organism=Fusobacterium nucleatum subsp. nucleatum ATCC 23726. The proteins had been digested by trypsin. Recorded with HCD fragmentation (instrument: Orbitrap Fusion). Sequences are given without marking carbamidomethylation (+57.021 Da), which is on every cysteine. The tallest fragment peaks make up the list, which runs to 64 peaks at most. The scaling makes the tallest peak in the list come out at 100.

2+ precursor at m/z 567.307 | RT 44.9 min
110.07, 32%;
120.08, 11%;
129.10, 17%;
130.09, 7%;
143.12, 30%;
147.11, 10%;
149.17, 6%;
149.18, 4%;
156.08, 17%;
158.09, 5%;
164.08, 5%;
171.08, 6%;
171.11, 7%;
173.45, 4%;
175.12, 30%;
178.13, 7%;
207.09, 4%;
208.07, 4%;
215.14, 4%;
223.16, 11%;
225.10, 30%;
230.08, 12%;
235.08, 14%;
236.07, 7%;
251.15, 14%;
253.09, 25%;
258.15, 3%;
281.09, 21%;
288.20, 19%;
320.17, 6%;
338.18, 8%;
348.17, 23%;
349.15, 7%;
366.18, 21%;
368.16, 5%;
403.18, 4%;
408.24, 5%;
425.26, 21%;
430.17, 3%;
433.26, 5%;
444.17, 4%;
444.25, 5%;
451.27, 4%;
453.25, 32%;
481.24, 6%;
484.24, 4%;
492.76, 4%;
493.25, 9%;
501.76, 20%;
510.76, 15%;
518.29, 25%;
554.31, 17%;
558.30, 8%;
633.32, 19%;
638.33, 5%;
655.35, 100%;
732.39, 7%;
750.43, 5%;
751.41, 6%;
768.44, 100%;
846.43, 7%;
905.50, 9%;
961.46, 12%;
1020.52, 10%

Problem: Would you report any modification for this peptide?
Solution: Yes. On the peptide: deamidation on N2.

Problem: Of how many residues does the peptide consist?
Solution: Residue count: 9.

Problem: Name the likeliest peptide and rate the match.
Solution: IN[+0.9840]HLTEHLR (prob. 99%)

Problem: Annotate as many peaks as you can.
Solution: y1 at 175.12; y2 at 288.20; y3 at 425.26; y4 at 554.31; y5 at 655.35; y6 at 768.44; y7 at 905.50; y7 2+ at 453.25; y8 at 1020.52; y8 2+ at 510.76; b3 at 366.18; y1-NH3 at 158.09; y3-NH3 at 408.24; y5-NH3 at 638.33; y6-H2O at 750.43; y6-NH3 at 751.41; y7-H2O 2+ at 444.25; y8-H2O 2+ at 501.76; b3-H2O at 348.17; b3-NH3 at 349.15; a3 at 338.18; parent-H2O 2+ at 558.30; int. LT at 215.14; int. HL-CO at 223.16; int. N[+0.9840]H-CO at 225.10; int. HL at 251.15; int. N[+0.9840]H at 253.09; int. TEH at 368.16; int. HLTE at 481.24; imm. H at 110.07